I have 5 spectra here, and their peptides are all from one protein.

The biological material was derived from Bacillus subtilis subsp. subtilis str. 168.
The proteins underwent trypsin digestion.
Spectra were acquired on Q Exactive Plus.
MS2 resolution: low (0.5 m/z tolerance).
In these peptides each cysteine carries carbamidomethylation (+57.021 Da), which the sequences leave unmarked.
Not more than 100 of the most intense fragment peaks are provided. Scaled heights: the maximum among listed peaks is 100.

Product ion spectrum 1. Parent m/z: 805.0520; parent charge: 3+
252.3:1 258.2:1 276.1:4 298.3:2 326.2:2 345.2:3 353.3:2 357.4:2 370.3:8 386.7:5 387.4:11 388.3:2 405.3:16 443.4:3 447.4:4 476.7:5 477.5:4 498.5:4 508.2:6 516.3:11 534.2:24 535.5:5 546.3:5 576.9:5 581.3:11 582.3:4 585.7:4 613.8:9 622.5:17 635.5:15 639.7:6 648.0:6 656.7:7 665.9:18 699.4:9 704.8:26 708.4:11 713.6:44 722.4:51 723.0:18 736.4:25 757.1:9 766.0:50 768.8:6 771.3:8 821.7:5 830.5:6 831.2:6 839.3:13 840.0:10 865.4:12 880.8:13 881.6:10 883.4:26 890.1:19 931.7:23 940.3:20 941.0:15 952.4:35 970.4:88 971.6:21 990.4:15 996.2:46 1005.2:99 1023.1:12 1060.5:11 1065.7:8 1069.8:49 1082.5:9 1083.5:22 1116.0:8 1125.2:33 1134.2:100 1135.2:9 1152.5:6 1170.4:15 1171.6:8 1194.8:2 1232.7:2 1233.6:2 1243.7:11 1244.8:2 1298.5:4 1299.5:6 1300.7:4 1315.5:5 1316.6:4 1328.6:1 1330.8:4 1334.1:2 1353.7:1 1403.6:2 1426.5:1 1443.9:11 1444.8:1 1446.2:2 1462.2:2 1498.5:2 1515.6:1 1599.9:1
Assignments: 1134.2 (b20^2), 1005.2 (b18^2), 970.4 (y8), 722.4 (b13^2), 766.0 (b14^2), 1069.8 (b19^2), 996.2 (b18-H2O^2), 713.6 (b13-H2O^2), 952.4 (y8-H2O), 1125.2 (b20-H2O^2), 883.4 (y7), 736.4 (y6), 534.2 (y4), 931.7 (b17-H2O^2), 1083.5 (y9), 971.6 (y8 M+1), 890.1 (b16^2), 665.9 (b12^2), 622.5 (b11^2), 405.3 (y3), 635.5 (y5), 839.3 (b15^2), 865.4 (y7-H2O), 1443.9 (b13), 581.3 (b5), 516.3 (y4-H2O), 1060.5 (b19-H2O^2), 1243.7 (b11), 613.8 (b11-NH3^2 or b11-H2O^2), 757.1 (b14-H2O^2), 370.3 (b3), 1299.5 (y11), 1152.5 (y10-H2O), 830.5 (b15-H2O^2), 576.9 (y10-H2O^2), 582.3 (b5 M+1), 1330.8 (b12), 1300.7 (y11 M+1), 276.1 (y2), 353.3 (b3-NH3), 1244.8 (b11 M+1), 1444.8 (b13 M+1)
Peptide call: KQIPNPTTSFESISM[Oxidation]TTEEEK, probability 99%

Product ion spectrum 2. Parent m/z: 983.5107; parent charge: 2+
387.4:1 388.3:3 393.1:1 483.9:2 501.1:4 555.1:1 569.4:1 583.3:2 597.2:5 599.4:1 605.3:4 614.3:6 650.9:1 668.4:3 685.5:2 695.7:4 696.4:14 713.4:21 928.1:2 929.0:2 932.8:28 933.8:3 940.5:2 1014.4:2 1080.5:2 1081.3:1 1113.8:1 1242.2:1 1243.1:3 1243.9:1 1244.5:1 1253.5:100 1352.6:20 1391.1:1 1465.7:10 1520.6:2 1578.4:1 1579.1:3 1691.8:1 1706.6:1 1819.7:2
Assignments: 1253.5 (y10), 713.4 (b6), 1352.6 (y11), 696.4 (b6-NH3), 1465.7 (y12), 614.3 (b5), 597.2 (b5-NH3), 501.1 (b4), 388.3 (b3), 483.9 (b4-NH3), 685.5 (a6), 1520.6 (b13)
Peptide call: NCLLLVPSEFAFEWIK, probability 99%

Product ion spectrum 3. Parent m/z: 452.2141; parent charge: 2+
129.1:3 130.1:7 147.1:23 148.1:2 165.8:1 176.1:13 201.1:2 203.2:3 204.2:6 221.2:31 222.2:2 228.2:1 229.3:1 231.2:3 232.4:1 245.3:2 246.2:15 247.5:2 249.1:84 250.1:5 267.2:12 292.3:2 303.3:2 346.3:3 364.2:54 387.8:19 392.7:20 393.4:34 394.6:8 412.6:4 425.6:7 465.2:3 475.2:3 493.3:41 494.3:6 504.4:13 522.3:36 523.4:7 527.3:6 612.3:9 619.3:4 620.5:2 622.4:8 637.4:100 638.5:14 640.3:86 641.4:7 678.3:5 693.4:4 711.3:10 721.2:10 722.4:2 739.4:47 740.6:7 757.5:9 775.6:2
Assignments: 637.4 (y5), 640.3 (b5-H2O), 249.1 (b2-H2O), 364.2 (b3-H2O), 739.4 (b6-H2O), 493.3 (b4-H2O), 522.3 (y4), 393.4 (y3), 147.1 (y1), 387.8 (y6^2), 246.2 (y2), 638.5 (y5 M+1), 504.4 (y4-H2O), 267.2 (b2), 757.5 (b6), 394.6 (y3 M+1), 130.1 (y1-NH3), 641.4 (b5-H2O M+1), 523.4 (y4 M+1), 494.3 (b4-H2O M+1), 619.3 (y5-H2O), 129.1 (y1-H2O)
Peptide call: EHDEFVK, probability 99%

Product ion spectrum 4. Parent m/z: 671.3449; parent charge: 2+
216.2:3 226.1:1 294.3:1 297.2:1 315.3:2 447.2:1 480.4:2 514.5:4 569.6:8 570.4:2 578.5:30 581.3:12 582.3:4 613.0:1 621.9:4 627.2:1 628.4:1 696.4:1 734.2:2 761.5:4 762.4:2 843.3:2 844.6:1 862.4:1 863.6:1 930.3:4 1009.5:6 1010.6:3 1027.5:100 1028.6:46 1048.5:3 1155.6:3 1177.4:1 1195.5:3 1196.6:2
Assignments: 1027.5 (y8), 1028.6 (y8 M+1), 578.5 (y9^2), 581.3 (y4), 1009.5 (y8-H2O), 761.5 (b7), 930.3 (y7), 621.9 (y10^2), 582.3 (y4 M+1), 514.5 (y8^2), 1048.5 (b9), 1155.6 (y9), 1195.5 (b10), 1196.6 (b10 M+1), 762.4 (b7 M+1), 862.4 (b8)
Peptide call: VSKPSFDTWFK, probability 99%

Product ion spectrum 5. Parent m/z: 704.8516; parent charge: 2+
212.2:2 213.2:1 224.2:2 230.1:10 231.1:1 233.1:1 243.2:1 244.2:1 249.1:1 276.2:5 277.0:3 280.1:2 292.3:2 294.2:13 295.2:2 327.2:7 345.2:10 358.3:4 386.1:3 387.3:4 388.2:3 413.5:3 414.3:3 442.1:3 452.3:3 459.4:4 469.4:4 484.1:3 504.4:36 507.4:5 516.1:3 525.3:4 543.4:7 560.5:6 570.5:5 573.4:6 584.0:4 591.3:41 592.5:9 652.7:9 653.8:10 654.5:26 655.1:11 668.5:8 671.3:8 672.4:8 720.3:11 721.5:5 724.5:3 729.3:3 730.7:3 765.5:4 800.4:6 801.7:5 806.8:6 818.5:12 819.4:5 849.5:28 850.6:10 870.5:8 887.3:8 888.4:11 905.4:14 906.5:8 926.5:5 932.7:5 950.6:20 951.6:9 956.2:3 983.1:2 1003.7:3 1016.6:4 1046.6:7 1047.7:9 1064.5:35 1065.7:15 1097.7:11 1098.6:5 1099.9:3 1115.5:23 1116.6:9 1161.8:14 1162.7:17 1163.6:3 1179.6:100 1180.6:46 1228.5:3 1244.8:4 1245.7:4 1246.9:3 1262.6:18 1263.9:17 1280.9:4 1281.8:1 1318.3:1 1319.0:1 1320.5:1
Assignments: 1179.6 (y10), 1180.6 (y10 M+1), 591.3 (y5), 504.4 (y4), 1064.5 (y9), 849.5 (y7), 654.5 (y11^2), 1115.5 (b10), 950.6 (y8), 1262.6 (b11), 1065.7 (y9 M+1), 905.4 (b8), 294.2 (y2), 818.5 (b7), 1097.7 (b10-H2O), 720.3 (y6), 888.4 (b8-NH3), 850.6 (y7 M+1), 345.2 (b3), 230.1 (b2), 951.6 (y8 M+1), 1116.6 (b10 M+1), 592.5 (y5 M+1), 671.3 (b6-H2O), 887.3 (b8-H2O), 906.5 (b8 M+1), 327.2 (b3-H2O), 543.4 (b5-NH3), 1046.6 (y9-H2O), 800.4 (b7-H2O), 560.5 (b5), 573.4 (y5-H2O), 819.4 (b7 M+1), 721.5 (y6 M+1), 276.2 (y2-H2O), 459.4 (b4), 442.1 (b4-NH3), 212.2 (b2-H2O)
Peptide call: TKDNTEESPIFK, probability 99%

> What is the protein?
Replication initiation factor RepA (repA, Q84BM6).

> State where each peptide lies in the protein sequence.
TKDNTEESPIFK (149-160), EHDEFVK (207-213), KQIPNPTTSFESISMTTEEEK (249-269), VSKPSFDTWFK (282-292), NCLLLVPSEFAFEWIK (302-317).

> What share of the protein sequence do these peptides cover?
Covered residues: 67/344 (19%).